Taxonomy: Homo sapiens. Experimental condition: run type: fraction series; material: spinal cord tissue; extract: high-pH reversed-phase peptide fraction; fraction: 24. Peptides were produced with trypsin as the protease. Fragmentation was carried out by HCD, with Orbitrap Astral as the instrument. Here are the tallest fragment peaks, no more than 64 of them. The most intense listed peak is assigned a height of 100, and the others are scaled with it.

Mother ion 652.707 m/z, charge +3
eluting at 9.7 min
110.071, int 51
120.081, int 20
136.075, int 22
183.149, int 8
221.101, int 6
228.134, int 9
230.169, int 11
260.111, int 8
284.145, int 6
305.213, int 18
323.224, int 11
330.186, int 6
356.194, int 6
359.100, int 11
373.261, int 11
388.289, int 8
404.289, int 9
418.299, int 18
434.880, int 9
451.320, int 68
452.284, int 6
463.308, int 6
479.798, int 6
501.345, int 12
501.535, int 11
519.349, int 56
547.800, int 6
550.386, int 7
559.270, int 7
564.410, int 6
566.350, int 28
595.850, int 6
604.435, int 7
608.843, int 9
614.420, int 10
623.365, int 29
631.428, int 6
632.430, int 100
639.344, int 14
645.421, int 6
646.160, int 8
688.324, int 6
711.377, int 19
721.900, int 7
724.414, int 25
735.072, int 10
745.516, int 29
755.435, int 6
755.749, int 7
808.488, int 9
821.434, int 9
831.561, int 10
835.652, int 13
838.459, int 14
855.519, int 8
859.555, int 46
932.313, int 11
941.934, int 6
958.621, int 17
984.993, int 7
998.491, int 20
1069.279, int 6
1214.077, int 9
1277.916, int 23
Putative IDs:
  (tmtpro)-LTILNVC(cam)NTGDK(tmtpro) (almost certain, 99%)
Modifications: a TMTpro tag on the N-terminus, carbamidomethylation on C7 and a TMTpro tag on K12
Chemical formula: C72[13C]14H148N18[15N]4O26S
Cleavages seen: 11 of 11
From protein: Serine/threonine-protein kinase WNK2 (WNK2, Q9Y3S1)
Position in protein: 1189-1200
Taxon: Homo sapiens
Peak identities: 632.43: b3 | 451.32: y1 | 519.35: b2 | 859.56: b5 | 745.52: b4 | 623.37: y3 | 566.35: y2 | 724.41: y4 | 998.49: y6 | 418.30: b1 | 305.21: whole tag | 958.62: b6 | 838.46: y5 | 614.42: b3-H2O | 831.56: a5 | 821.43: y5-NH3 | 228.13: int. LN | 604.44: a3